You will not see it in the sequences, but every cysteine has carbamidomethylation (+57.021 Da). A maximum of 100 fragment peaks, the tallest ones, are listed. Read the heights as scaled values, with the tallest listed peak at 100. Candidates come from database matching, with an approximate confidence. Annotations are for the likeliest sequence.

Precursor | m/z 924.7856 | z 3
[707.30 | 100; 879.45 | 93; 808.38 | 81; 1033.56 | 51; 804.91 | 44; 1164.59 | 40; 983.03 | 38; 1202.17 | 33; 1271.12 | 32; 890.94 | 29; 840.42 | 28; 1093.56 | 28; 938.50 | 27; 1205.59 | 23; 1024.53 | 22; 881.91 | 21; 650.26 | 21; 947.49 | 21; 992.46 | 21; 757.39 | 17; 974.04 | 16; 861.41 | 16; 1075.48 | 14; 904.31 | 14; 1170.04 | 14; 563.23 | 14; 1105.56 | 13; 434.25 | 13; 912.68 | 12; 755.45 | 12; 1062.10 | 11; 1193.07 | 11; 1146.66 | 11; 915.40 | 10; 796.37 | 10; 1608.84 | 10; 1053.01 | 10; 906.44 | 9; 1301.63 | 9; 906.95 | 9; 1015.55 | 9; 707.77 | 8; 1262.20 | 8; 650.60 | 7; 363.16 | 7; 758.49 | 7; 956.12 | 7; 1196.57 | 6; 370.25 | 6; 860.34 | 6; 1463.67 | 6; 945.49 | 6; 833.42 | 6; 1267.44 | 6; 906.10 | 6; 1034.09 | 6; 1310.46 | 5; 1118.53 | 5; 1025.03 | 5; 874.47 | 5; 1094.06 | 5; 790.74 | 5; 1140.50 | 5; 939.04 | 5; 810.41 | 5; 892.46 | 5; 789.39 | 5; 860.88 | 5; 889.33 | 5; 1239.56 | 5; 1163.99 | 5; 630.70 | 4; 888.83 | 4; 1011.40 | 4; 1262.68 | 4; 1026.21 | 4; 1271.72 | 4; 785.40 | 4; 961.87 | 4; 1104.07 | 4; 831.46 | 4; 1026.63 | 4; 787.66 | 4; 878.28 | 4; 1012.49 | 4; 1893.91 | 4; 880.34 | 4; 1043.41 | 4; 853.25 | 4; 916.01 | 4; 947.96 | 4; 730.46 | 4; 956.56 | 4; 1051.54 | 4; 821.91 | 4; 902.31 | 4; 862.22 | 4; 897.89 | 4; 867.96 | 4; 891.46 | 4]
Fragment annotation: 363.16 y3+ | 434.25 y4+ | 563.23 y5+ | 650.26 y6+ | 707.30 y7+ | 808.38 y8+ | 879.45 y9+ | 992.46 y10+ | 1093.56 y11+ | 1164.59 y12+ | 945.49 y18++ | 1104.07 y21++ | 1202.17 y23++ | 1301.63 y25++ | 370.25 b4+ | 755.45 b14++ | 1608.84 b15+ | 804.91 b15++ | 840.42 b16++ | 890.94 b17++ | 1893.91 b18+ | 947.49 b18++ | 983.03 b19++ | 1033.56 b20++ | 1062.10 b21++ | 1105.56 b22++ | 1170.04 b23++ | 1205.59 b24++ | 1271.12 b25++ | 861.41 y9-H2O+ | 1075.48 y11-H2O+ | 1146.66 y12-H2O+ | 1051.54 y20-H2O++ | 1193.07 y23-H2O++ | 831.46 b16-H2O++ | 881.91 b17-H2O++ | 938.50 b18-H2O++ | 974.04 b19-H2O++ | 1024.53 b20-H2O++ | 1053.01 b21-H2O++ | 1196.57 b24-H2O++ | 1262.20 b25-H2O++ | 862.22 y9-H2O+ M+1 | 880.34 y9+ M+1
Best match: AVAQPVSDDRDIQNVATIATGSEAMGR
ID confidence: 99%
Molecular formula: C113H190N36O43S
Precursor error: -5.7 ppm
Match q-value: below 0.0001
Order taken from the database: A1-V2, A3-Q4, P5-V6, S7-D9, R10-N14, G26-R27

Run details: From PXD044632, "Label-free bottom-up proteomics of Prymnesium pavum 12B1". The analysed material came from Prymnesium parvum. Sample details: strain: 12B1; material: lyophilized cell pellet; extract: tryptic peptides (urea/SDS lysate). Digestion enzyme: trypsin. The measurements used Orbitrap Fusion as the mass spectrometer and CID for fragmentation. Fragments were measured at unit resolution, so match them within 0.5 m/z.